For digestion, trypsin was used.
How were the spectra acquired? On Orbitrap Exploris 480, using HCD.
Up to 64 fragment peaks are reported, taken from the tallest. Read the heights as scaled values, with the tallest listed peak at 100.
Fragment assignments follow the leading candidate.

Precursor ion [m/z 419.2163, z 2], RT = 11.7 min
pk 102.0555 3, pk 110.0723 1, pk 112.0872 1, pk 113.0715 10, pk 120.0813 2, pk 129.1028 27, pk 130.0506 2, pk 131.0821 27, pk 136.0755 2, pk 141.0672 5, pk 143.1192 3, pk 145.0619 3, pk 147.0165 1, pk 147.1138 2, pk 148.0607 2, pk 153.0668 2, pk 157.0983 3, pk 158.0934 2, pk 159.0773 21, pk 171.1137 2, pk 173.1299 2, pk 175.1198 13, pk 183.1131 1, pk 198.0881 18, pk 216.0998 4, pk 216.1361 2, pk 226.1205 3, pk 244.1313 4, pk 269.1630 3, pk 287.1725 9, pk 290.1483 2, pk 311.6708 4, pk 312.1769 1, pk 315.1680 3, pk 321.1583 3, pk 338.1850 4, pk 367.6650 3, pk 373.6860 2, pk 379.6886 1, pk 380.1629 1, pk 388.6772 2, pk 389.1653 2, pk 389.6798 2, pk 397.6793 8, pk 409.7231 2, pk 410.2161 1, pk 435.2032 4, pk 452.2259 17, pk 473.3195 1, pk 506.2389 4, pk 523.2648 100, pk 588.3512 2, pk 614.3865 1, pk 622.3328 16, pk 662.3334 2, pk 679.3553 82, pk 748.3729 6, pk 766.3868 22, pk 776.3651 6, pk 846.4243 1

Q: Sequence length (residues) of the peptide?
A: A total of 8 residues.

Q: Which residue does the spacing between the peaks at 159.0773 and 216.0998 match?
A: For a gap of 57.0225, the match is glycine (G), with residue mass 57.0215.

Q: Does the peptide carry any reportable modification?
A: No, none to report.

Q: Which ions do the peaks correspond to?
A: 175.1198 (y1 +R); 338.1850 (y2 +Y); 452.2259 (y3 +N); 523.2648 (y4 +A); 622.3328 (y5 +V); 311.6708 (y5++); 679.3553 (y6 +G); 766.3868 (y7 +S); 159.0773 (b2 +AS); 216.0998 (b3 +G); 315.1680 (b4 +V); 158.0934 (y1-NH3); 321.1583 (y2-NH3); 435.2032 (y3-NH3); 506.2389 (y4-NH3); 662.3334 (y6-NH3); 748.3729 (y7-H2O); 141.0672 (b2-H2O); 198.0881 (b3-H2O); 131.0821 (a2); 287.1725 (a4); 129.1028 (GV-CO internal); 143.1192 (VA-CO internal); 145.0619 (SG internal); 157.0983 (GV internal); 171.1137 (VA internal); 226.1205 (SGV-H2O internal); 244.1313 (SGV internal); 112.0872 (imm R-NH3); 136.0755 (imm Y)

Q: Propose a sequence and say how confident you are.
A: ASGVANYR - near certain, 99%

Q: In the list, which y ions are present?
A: y1, y2, y3, y4, y5, y6 and y7.

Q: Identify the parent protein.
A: siroheme decarboxylase (SAMN02745219_03073, A0A1M6L7M8, Desulfofundulus thermosubterraneus), residues 132 to 139.

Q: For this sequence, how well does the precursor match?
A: Error in ppm: +4.7 (calculated m/z 419.2143).

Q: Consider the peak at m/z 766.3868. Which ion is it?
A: The signal at m/z 766.3868 corresponds to y7, namely the last 7 residues (SGVANYR), charge 1+.